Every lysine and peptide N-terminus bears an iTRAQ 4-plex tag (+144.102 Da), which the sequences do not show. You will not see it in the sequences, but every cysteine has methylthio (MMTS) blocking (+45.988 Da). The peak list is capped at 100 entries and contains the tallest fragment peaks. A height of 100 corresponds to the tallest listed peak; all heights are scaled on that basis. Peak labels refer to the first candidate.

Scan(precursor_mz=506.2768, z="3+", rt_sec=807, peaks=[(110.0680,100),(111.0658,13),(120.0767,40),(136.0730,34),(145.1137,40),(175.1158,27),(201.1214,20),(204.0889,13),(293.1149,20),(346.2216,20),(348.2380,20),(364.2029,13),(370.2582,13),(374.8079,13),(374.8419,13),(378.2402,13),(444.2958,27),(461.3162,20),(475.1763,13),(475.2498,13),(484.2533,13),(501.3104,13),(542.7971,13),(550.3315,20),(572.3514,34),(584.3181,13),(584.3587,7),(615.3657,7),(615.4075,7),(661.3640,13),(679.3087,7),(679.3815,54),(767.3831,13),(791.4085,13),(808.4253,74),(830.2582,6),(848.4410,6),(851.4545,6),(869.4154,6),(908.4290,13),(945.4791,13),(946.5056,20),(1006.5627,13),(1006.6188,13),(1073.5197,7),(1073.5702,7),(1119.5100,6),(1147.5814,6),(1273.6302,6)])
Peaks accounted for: y6 808.43, y5 679.38, imm(Y) 136.07, b5 572.35, y1 175.12, b3 444.30, y4 550.33, b8-H2O++ 475.25, b8++ 484.25, y5-H2O 661.36, y6-NH3 791.41, y7 945.48, y9 1073.52, y11 1273.63
Interpretation: VSLAGHEEYIVR
How sure: secure
Mods: only the fixed ones
Calculated monoisotopic mass: 1515.8167 Da
Precursor error: -5.4 ppm
Matched intensity: 38%
Cleavages seen: 7 of 11
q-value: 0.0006
From protein: Ketol-acid reductoisomerase (COLO4_33562, A0A1R3GSQ3)
Species: Corchorus olitorius

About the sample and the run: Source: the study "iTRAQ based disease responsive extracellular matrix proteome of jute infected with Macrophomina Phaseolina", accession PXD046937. Taxonomy: Corchorus olitorius. The peptides come from proteins digested with trypsin. The peptides were measured on TripleTOF 6600.